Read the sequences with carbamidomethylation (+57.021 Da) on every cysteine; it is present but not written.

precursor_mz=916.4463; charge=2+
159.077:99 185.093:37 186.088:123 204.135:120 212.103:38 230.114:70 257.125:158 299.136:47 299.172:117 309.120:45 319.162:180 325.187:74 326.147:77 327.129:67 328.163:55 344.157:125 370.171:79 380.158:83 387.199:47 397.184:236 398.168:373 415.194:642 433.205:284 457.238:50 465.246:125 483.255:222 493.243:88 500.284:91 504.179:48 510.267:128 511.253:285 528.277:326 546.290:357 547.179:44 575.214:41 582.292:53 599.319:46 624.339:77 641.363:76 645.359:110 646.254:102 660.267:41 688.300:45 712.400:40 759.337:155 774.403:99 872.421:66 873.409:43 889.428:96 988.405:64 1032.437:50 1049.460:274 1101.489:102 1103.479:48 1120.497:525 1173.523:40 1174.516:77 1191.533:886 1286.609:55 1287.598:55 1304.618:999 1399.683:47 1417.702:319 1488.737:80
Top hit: SAANAIIAACDEVLNN(deam)GK (99%)
PTMs: deamidation on N16
Calculated mass: 1830.8782 Da
Matched intensity: 83%
Bonds covered: 15 of 17
Order taken from the database: S1-A2, G17-K18
Fragment assignments:
b2+: 159.077
internal AN: 186.088
y2+: 204.135
b3-H2O+: 212.103
b3+: 230.114
internal AAN: 257.125
internal NAI: 299.172
y3+: 319.162
b4-H2O+: 326.147
b4-NH3+: 327.129
internal AANA: 328.163
b4+: 344.157
a5+: 387.199
b5-H2O+: 397.184
b5-NH3+: 398.168
b5+: 415.194
y4+: 433.205
a6+: 500.284
internal CDEV: 504.179
b6-H2O+: 510.267
b6-NH3+: 511.253
b6+: 528.277
y5+: 546.290
b7-NH3+: 624.339
b7+: 641.363
y6+: 645.359
b8+: 712.400
y7+: 774.403
y8+: 889.428
y9-NH3+: 1032.437
y9+: 1049.460
y10-NH3+: 1103.479
y10+: 1120.497
y11-H2O+: 1173.523
y11-NH3+: 1174.516
y11+: 1191.533
b13+: 1286.609
y12-NH3+: 1287.598
y12+: 1304.618
b14+: 1399.683
y13+: 1417.702
y14+: 1488.737

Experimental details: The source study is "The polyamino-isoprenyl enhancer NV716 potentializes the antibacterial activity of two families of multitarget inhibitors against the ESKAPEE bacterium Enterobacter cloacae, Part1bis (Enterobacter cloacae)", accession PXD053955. The biological material was derived from Enterobacter cloacae. Recorded for this sample: strain: ATCC 23355; material: cell lysate; extract: streptavidin enrichment of click-labelled proteins. Proteins were proteolysed with trypsin. Mass spectrometer used: Q Exactive Plus. Fragments with a clear isotope pattern were recalculated as singly charged ions.